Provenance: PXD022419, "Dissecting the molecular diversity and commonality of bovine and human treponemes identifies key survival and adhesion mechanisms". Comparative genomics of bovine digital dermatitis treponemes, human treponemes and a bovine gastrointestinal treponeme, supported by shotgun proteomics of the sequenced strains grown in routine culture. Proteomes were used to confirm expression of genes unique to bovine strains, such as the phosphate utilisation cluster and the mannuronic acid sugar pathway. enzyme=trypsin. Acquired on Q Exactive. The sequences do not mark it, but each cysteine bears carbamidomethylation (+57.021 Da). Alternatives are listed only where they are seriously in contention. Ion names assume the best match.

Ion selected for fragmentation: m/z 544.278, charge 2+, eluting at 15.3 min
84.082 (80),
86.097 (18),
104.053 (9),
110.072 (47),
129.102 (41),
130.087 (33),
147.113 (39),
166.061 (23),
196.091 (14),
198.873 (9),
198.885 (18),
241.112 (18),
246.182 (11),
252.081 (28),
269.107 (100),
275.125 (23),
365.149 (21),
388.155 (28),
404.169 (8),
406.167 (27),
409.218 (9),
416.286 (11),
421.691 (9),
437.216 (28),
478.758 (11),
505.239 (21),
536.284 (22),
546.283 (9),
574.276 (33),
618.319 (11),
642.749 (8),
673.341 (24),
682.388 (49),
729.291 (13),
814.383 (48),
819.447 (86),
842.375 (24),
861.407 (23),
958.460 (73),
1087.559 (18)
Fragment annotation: 147.113 [y1], 246.182 [y2], 416.286 [y4], 682.388 [y6], 819.447 [y7], 478.758 [y8^2], 269.107 [b2], 406.167 [b3], 729.291 [b6], 365.149 [b6^2], 842.375 [b7], 421.691 [b7^2], 129.102 [y1-18], 130.087 [y1-17], 388.155 [b3-18], 241.112 [a2], 814.383 [a7], 275.125 [int HH], 404.169 [int HHE], 437.216 [int HEGL], 84.082 [imm(K-17)], 86.097 [imm(L/I)], 104.053 [imm(M)], 110.072 [imm(H)]
Proposed sequence: MHHHEGLVK, high
Modified residues: none; Molecular formula: C47H74N16O12S; Calculated mass: 1086.5393 Da; Order not fixed by the main ion series: H4-E5